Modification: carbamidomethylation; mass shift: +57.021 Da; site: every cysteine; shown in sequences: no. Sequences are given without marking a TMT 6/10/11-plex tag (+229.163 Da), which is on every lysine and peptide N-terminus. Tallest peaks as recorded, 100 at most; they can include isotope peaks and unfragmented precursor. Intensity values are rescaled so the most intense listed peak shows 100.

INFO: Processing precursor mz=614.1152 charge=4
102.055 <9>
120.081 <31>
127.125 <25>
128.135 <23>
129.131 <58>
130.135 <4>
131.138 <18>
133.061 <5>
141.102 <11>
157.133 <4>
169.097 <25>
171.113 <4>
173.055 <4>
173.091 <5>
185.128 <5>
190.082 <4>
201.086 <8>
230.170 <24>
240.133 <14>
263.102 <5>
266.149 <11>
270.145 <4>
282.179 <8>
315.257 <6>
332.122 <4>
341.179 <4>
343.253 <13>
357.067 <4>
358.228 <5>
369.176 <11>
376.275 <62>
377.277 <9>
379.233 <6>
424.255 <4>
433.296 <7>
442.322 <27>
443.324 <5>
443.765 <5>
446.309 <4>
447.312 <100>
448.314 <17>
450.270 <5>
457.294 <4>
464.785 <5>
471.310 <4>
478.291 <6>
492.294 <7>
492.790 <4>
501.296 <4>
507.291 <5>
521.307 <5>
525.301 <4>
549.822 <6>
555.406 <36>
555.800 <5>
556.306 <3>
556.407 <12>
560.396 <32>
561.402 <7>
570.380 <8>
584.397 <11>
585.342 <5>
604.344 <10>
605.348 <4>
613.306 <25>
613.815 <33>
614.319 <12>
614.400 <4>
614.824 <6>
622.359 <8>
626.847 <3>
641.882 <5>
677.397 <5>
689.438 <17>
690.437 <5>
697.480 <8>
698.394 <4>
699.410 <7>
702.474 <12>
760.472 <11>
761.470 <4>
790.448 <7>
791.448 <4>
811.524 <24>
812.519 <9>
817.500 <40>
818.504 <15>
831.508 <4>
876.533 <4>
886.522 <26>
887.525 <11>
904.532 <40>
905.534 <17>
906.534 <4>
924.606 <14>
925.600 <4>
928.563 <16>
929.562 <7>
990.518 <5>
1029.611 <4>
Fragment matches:
y2: 447.312
y1: 376.275
reporter: 129.131
b5: 817.500
b6: 904.532
b3: 555.406
y3: 560.396
imm F: 120.081
b2: 442.322
b6-H2O: 886.522
internal PA: 169.097
reporter: 127.125
cleaved tag: 230.170
reporter: 128.135
reporter: 131.138
b6 M+1: 905.534
y4: 689.438
y2 M+1: 448.314
y7: 928.563
b5 M+1: 818.504
internal PAA: 240.133
b1: 343.253
b4: 702.474
b3 M+1: 556.407
internal PAAE: 369.176
internal PA-CO: 141.102
y5: 760.472
b6-H2O M+1: 887.525
internal PPA: 266.149
imm E: 102.055
y1 M+1: 377.277
internal AE: 201.086
internal PAL: 282.179
y3 M+1: 561.402
y7 M+1: 929.562
internal PPAL: 379.233
a1: 315.257
internal PPALA: 450.270
internal PPALAA: 521.307
internal AT: 173.091
b2 M+1: 443.324
y7++: 464.785
internal FD: 263.102
y4 M+1: 690.437
internal AL: 185.128
y6: 831.508
reporter: 130.135
y5 M+1: 761.470
a6: 876.533
y8: 1029.611
internal AATP: 341.179
internal PALAAT: 525.301
internal ATP: 270.145
b6 M+2: 906.534
internal AL-CO: 157.133
internal PALAA: 424.255
Peptide: IVIFDSPPALAATPAAELAK
Posterior probability: 0.99
Mods: only the fixed ones; Formula: C109[13C]8H191N23[15N]2O31; Intensity explained: 74%; Cleavages seen: 14 of 19; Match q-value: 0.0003; Measured neutral mass: 2452.432 Da; Residues the ladder does not order: P7-A12

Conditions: The sample derives from Qipengyuania flava. Sample details: strain: 21-3; genome: CP032228; material: cells; genotype: wild type; medium: 2216E marine broth in artificial seawater. For digestion, trypsin was used. Instrument: Q Exactive Plus; fragmentation: HCD.